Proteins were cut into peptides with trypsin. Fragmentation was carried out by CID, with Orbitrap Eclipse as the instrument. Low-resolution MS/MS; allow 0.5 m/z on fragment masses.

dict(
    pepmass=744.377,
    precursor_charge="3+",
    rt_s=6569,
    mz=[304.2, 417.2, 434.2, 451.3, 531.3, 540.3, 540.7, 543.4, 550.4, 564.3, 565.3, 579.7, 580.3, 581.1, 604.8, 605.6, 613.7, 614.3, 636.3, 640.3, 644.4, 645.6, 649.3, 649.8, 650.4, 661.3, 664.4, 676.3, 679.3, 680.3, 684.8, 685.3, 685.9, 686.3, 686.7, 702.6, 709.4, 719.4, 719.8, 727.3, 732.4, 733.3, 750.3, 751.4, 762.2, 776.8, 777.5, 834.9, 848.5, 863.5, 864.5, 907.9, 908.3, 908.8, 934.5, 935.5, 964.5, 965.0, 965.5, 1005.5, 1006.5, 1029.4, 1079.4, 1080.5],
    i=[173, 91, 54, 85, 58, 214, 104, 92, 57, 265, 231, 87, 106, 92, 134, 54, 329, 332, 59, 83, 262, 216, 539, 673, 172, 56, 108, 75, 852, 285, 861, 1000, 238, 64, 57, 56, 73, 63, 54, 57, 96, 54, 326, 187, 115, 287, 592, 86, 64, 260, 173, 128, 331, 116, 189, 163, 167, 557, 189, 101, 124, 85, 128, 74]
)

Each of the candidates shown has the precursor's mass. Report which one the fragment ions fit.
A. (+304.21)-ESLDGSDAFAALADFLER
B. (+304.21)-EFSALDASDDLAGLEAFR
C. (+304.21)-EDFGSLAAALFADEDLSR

(+304.21)-ESLDGSDAFAALADFLER (A).

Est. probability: 99%
Fragment matches:
b11^2 685.3
y5 679.3
b10^2 649.8
b16^2 965.0
b15^2 908.3
b9^2 613.7
y6 750.3
y5 iso1 680.3
y4 564.3
y7 863.5
y8 934.5
y6 iso1 751.4
y2 304.2
y7 iso1 864.5
b9-18^2 604.8
b8 1079.4
y9 1005.5
y3 417.2
b14^2 834.9
b10-18^2 640.3
b8 iso1 1080.5
b1 434.2